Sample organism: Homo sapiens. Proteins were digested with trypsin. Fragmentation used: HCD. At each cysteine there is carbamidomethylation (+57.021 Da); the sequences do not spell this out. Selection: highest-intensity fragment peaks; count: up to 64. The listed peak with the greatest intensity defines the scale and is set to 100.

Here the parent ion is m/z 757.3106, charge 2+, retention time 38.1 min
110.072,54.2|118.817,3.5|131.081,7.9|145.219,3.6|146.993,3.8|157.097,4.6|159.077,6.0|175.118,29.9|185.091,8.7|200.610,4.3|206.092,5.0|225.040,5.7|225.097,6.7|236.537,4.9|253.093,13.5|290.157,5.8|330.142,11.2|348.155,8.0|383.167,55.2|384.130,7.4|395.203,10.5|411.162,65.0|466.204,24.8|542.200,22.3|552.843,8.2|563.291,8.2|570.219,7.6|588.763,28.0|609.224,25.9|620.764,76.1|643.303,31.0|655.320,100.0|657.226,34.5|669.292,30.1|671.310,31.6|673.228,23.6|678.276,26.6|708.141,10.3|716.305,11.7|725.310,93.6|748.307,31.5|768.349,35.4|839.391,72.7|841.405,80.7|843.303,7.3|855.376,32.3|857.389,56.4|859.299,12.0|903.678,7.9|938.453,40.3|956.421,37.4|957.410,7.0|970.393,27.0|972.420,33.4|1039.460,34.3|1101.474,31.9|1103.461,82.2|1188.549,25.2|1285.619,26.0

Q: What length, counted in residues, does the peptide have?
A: Peptide length = 12 residues.

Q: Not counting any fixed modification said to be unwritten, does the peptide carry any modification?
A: Yes. Mods: oxidation on M5.

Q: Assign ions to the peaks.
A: y_1 175.12, y_3 395.20, y_5 655.32, y_6 841.41, y_7 956.42, y_8 1103.46, y_9^2 620.76, y_10^2 678.28, b_2 159.08, b_4 411.16, b_6 673.23, b_7 859.30, y_8-CH4SO 1039.46, y_9-CH4SO^2 588.76, b_6-CH4SO 609.22, a_2 131.08, a_4 383.17, prec-CH4SO^2 725.31, prec-H2O^2 748.31, DH-CO internal 225.10, DH internal 253.09, imm(H) 110.07

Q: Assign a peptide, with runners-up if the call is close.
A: SADHM[Oxidation]DWPYGYR (highly likely, 95%)

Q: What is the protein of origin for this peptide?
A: Lysyl oxidase homolog 4 (LOXL4, Q96JB6), residues 568 to 579.

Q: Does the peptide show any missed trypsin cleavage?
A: The peptide contains none.

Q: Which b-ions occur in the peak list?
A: b2, b4, b6 and b7.

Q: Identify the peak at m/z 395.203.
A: The ion at m/z 395.203 is y_3, corresponding to the last 3 residues (GYR), charge 1+.